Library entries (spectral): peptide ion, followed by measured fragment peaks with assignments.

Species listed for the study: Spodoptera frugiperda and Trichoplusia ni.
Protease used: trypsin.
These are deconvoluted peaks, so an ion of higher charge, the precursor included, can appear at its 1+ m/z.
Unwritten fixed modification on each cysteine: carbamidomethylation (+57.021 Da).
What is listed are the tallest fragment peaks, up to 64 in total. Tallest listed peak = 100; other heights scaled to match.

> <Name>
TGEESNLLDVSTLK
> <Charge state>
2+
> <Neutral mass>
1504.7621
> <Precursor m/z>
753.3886
|m/z|Int.|annotation|
|:---|:---|:---|
|129.10|4|y1-H2O|
|130.09|3|y1-NH3|
|131.08|9|a2|
|147.11|12|y1|
|159.06|3||
|159.08|40|b2|
|159.09|5||
|178.21|10||
|187.07|18|internal-GE|
|200.14|3||
|202.08|3|internal-SN|
|203.08|12||
|241.08|7|internal-EE-H2O|
|259.09|15|internal-EE|
|260.12|7|a3|
|260.20|11|y2|
|270.11|9|b3-H2O|
|270.14|4||
|279.08|8||
|288.12|36|b3|
|313.11|3||
|315.17|4|internal-SNL|
|316.11|8|internal-GEE|
|328.11|4||
|361.25|15|y3|
|384.18|3||
|398.20|3||
|399.15|8|b4-H2O|
|408.13|8||
|417.16|14|b4|
|442.16|3||
|448.28|42|y4|
|454.16|3||
|498.26|6||
|504.20|3|b5|
|547.35|34|y5|
|555.23|3||
|583.20|11||
|600.23|3|b6-H2O|
|601.22|4|b6-NH3|
|611.34|3||
|662.37|67|y6|
|686.30|3||
|713.31|3|b7-H2O|
|714.29|3|b7-NH3|
|731.32|4|b7|
|775.46|100|y7|
|844.96|12||
|888.54|45|y8|
|954.57|11||
|959.44|3|b9|
|985.55|3||
|1002.58|53|y9|
|1048.53|21||
|1069.60|15||
|1071.61|10|y10-H2O|
|1072.59|10|y10-NH3|
|1089.61|90|y10|
|1200.65|18|y11-H2O|
|1206.66|25||
|1218.65|43|y11|
|1305.72|6||
|1404.75|3||
|1405.72|3||
$$$$
Confidence: 0.99

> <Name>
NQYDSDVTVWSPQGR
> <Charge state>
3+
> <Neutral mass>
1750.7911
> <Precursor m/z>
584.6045
|m/z|Int.|annotation|
|:---|:---|:---|
|120.08|11||
|129.10|12||
|130.07|10||
|130.09|5||
|132.08|3||
|136.08|6|Imm-Y|
|147.11|14||
|159.09|26|Imm-W|
|159.89|2||
|173.13|3|internal-VT-CO|
|175.12|4|y1|
|183.11|4|internal-VT-H2O|
|183.15|5||
|185.13|3||
|197.13|3||
|201.12|10|internal-VT|
|212.10|5||
|229.13|3|y4^2|
|230.11|13||
|242.15|6||
|243.11|13|b2|
|256.17|10||
|274.12|4|internal-WS|
|283.18|5||
|294.18|5||
|311.17|3||
|313.19|4||
|325.19|5||
|327.24|4||
|329.18|4||
|343.20|6||
|357.25|3||
|367.20|4||
|372.19|5||
|440.22|3|y4-NH3|
|456.17|11||
|457.25|39|y4|
|466.27|4||
|466.62|3||
|467.26|5||
|468.29|3||
|471.26|6||
|479.25|3||
|485.28|12||
|504.68|4||
|513.30|3||
|539.32|6||
|542.30|14||
|544.28|48|y5|
|553.71|3||
|556.35|3||
|566.33|17||
|567.31|12||
|697.35|3||
|723.26|11|b6|
|730.36|100|y6|
|829.44|12|y7|
|857.34|6||
|905.36|8|b8-H2O|
|930.48|4|y8|
|955.47|3||
|957.51|6||
|968.41|3||
|1124.44|34||
$$$$
Confidence: 0.99